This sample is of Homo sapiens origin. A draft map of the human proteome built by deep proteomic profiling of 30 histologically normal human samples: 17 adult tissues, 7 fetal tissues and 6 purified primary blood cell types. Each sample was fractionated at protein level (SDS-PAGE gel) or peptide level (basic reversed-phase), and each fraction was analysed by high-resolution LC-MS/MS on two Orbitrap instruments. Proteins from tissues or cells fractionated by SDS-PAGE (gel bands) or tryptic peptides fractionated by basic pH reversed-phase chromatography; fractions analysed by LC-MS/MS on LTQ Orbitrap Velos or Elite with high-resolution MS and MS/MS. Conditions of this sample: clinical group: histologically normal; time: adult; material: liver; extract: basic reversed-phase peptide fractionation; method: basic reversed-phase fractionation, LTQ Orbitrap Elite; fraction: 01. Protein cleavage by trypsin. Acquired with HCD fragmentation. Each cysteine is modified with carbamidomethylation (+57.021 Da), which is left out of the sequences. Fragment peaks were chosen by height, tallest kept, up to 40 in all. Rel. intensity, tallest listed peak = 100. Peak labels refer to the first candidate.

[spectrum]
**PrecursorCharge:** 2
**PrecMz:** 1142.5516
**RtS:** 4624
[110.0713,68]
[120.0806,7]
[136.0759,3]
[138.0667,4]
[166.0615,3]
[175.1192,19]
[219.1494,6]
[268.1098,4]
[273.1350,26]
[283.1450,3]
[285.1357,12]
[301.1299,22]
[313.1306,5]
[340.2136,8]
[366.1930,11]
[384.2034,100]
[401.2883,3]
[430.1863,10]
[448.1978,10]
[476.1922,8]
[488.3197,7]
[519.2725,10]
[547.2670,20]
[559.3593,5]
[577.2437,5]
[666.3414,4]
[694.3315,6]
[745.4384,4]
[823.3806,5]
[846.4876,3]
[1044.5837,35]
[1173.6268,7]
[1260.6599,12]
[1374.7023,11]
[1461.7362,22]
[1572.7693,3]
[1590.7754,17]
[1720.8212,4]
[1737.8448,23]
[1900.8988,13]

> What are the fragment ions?
175.12,y1
401.29,y3
488.32,y4
559.36,y5
745.44,y6
846.49,y7
1044.58,y9
1173.63,y10
1260.66,y11
1374.70,y12
1461.74,y13
1590.78,y14
1737.84,y15
1900.90,y16
384.20,b3
547.27,b4
694.33,b5
823.38,b6
1572.77,y14-H2O
1720.82,y15-NH3
366.19,b3-H2O
219.15,a2
519.27,a4
666.34,a5
273.14,int HY-CO
285.14,int FH
301.13,int HY
448.20,int FHY
577.24,int HYFE
110.07,H immonium
120.08,F immonium
136.08,Y immonium

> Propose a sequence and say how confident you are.
- VFHYFESNSEPTTWASIIR	high, 99%

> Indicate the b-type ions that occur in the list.
b3, b4, b5 and b6.

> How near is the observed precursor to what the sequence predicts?
By calculation the m/z is 1142.5553, which means an error of -3.2 ppm.

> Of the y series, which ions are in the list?
y1, y3, y4, y5, y6, y7, y9, y10, y11, y12, y13, y14, y15 and y16.